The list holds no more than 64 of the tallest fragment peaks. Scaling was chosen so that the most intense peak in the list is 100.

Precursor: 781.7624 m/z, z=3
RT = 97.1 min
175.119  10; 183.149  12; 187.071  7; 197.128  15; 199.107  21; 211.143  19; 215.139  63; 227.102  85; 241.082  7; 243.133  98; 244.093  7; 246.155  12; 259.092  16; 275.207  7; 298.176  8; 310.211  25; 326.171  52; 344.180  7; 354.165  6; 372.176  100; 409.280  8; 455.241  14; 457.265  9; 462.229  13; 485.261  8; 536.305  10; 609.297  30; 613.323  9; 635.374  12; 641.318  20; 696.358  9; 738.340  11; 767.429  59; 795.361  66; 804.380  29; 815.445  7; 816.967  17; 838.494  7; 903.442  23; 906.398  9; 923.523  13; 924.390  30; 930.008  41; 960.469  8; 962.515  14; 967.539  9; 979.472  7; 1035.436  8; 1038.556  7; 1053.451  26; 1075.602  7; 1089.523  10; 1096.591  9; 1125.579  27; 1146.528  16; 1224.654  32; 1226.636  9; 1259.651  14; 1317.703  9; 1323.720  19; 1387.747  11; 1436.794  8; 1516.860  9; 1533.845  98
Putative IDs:
1. IEEIPEVPLVVSDKVEEYKK (very strong)
Chemical formula: C107H175N23O35; Calculated mass: 2342.2621 Da; Precursor mass error: +1.4 ppm; Bonds covered: 13 of 19; Precursor neutral mass: 2342.265 Da
Fragment assignments:
175.119  10 = ?; 183.149  12 = int(IP-CO); 187.071  7 = ?; 197.128  15 = int(VP); 199.107  21 = int(PE-CO); 211.143  19 = int(IP); 215.139  63 = a2; 227.102  85 = int(PE); 241.082  7 = int(EE-H2O); 243.133  98 = b2; 244.093  7 = ?; 246.155  12 = ?; 259.092  16 = int(EE); 275.207  7 = y2; 298.176  8 = ?; 310.211  25 = int(VPL); 326.171  52 = int(PEV); 344.180  7 = a3; 354.165  6 = b3-H2O; 372.176  100 = b3; 409.280  8 = int(VPLV); 455.241  14 = ?; 457.265  9 = a4; 462.229  13 = ?; 485.261  8 = b4; 536.305  10 = int(PEVPL); 609.297  30 = ?; 613.323  9 = ?; 635.374  12 = int(PEVPLV); 641.318  20 = ?; 696.358  9 = y5; 738.340  11 = ?; 767.429  59 = y13++; 795.361  66 = ?; 804.380  29 = ?; 815.445  7 = b15-H2O++; 816.967  17 = y14++; 838.494  7 = ?; 903.442  23 = ?; 906.398  9 = ?; 923.523  13 = y7; 924.390  30 = ?; 930.008  41 = y16++; 960.469  8 = ?; 962.515  14 = ?; 967.539  9 = ?; 979.472  7 = ?; 1035.436  8 = ?; 1038.556  7 = y8; 1053.451  26 = ?; 1075.602  7 = ?; 1089.523  10 = ?; 1096.591  9 = ?; 1125.579  27 = y9; 1146.528  16 = ?; 1224.654  32 = y10; 1226.636  9 = ?; 1259.651  14 = ?; 1317.703  9 = ?; 1323.720  19 = y11; 1387.747  11 = ?; 1436.794  8 = y12; 1516.860  9 = ?; 1533.845  98 = y13
Further peaks fit a co-eluting peptide: AFVHWYVGEGM[Oxidation]EEGEFSEAR [z=3] - 175.119 y1 | 246.155 y2 | 455.241 b4 | 462.229 y4 | 609.297 y5 | 641.318 b5 | 738.340 y6 | 795.361 y7 | 804.380 b6 | 960.469 b8 | 1053.451 y9 | 1089.523 b9

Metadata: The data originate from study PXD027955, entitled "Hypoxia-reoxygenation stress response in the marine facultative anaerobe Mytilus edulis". Organism: Mytilus edulis. Sample conditions: material: digestive gland mitochondria; extract: phosphoprotein enrichment; treatment: hypoxia-reoxygenation (10 min anoxia, 15 min reoxygenation). Digested with trypsin. The mass spectrometer used for acquisition was Q Exactive.